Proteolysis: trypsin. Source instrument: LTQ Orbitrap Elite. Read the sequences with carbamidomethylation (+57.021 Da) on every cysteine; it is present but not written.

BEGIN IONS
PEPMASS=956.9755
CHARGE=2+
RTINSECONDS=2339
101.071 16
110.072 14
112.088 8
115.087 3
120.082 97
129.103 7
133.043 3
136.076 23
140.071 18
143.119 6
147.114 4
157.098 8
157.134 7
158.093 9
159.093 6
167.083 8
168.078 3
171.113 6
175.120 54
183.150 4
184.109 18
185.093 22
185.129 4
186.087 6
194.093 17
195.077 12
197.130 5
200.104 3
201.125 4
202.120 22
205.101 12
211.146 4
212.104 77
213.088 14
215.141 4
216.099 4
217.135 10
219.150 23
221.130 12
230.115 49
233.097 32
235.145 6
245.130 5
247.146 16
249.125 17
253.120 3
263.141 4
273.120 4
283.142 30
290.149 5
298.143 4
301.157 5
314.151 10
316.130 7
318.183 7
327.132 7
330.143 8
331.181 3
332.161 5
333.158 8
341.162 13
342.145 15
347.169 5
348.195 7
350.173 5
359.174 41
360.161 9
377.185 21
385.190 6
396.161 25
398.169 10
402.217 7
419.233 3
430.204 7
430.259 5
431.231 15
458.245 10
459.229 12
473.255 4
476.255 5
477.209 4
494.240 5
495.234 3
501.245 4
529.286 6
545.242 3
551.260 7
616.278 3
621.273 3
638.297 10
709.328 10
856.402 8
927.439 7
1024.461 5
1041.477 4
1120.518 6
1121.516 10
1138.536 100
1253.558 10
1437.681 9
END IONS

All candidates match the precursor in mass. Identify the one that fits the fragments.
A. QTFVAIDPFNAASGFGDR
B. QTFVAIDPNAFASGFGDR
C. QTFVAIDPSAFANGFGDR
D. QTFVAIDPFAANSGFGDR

B; QTFVAIDPNAFASGFGDR. b and y ions matched: 14 for A, 16 for B, 12 for C and 13 for D.

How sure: 99%
Explained peaks:
  101.071 a1
  112.088 Imm-R-NH3
  120.082 Imm-F
  143.119 internal VA-CO
  157.134 internal AI-CO
  158.093 y1-NH3
  171.113 internal VA
  175.120 y1
  185.129 internal AI
  186.087 internal NA
  202.120 a2
  212.104 b2-H2O
  213.088 b2-NH3
  216.099 internal ASG
  219.150 internal FV-CO
  221.130 internal TF-CO
  230.115 b2
  247.146 internal FV
  249.125 internal TF
  273.120 y2-NH3
  283.142 internal PNA
  290.149 y2
  318.183 internal FVA
  327.132 internal DPN
  330.143 y3-NH3
  333.158 internal NAF
  347.169 y3
  348.195 internal TFV
  359.174 b3-H2O
  360.161 b3-NH3
  377.185 b3
  398.169 internal DPNA
  419.233 internal TFVA
  458.245 b4-H2O
  459.229 b4-NH3
  476.255 b4
  477.209 y4-NH3
  494.240 y4
  501.245 internal PNAFA
  529.286 b5-H2O
  551.260 y5
  621.273 y6-NH3
  638.297 y6
  709.328 y7
  856.402 y8
  927.439 y9
  1024.461 y10-NH3
  1041.477 y10
  1120.518 y11-H2O
  1121.516 y11-NH3
  1138.536 y11
  1253.558 y12
  1437.681 y14